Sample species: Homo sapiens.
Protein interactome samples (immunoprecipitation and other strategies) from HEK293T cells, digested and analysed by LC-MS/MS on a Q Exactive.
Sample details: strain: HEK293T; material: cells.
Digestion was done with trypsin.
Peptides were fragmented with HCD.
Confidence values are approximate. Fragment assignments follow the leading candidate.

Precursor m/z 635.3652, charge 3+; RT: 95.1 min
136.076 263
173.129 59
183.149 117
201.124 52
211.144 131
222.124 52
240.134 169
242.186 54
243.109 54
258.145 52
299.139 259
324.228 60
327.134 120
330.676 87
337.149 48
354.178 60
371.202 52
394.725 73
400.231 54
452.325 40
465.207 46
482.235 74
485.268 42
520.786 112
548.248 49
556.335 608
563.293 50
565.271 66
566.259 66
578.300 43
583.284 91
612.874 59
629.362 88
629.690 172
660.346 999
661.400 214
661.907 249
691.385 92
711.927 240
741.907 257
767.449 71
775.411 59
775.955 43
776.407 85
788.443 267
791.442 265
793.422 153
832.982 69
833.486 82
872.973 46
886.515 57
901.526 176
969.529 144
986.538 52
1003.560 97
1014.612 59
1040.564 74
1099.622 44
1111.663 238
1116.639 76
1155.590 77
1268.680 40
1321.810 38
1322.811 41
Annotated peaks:
400.231 → y4
563.293 → y5
660.346 → y6
330.676 → y6(2+)
788.443 → y7
394.725 → y7(2+)
901.526 → y8
1014.612 → y9
1111.663 → y10
556.335 → y10(2+)
612.874 → y11(2+)
1321.810 → y12
661.400 → y12(2+)
711.927 → y13(2+)
775.955 → y14(2+)
832.982 → y15(2+)
240.134 → b2
354.178 → b3
482.235 → b4
583.284 → b5
793.422 → b7
1003.560 → b9
1116.639 → b10
767.449 → y14-NH3(2+)
222.124 → b2-H2O
337.149 → b3-NH3
465.207 → b4-NH3
565.271 → b5-H2O
566.259 → b5-NH3
775.411 → b7-H2O
986.538 → b9-NH3
1099.622 → b10-NH3
629.362 → prec-H2O(3+)
629.690 → prec-NH3(3+)
183.149 → int PL-CO
211.144 → int PL
242.186 → int IK
243.109 → int NQ
324.228 → int LPL
371.202 → int KNQ
452.325 → int PLIK
136.076 → imm Y
661.907 → y12(2+)+i
833.486 → y15(2+)+i
1322.811 → y12+i
Top hit: [-17.0265]-QKNQTPLPLIKPYAGPR - almost certain, 99%
Modified residues: cyclisation to pyroglutamate on the N-terminus | Chemical formula: C88H142N24O23 | Precursor mass error: +3.0 ppm | Share of listed intensity explained: 75% | Source protein: Transcription initiation factor TFIID subunit 9B (TAF9B, Q9HBM6) | Organism: Homo sapiens | Residues whose order the peaks leave open: Q1-K2, A14-R17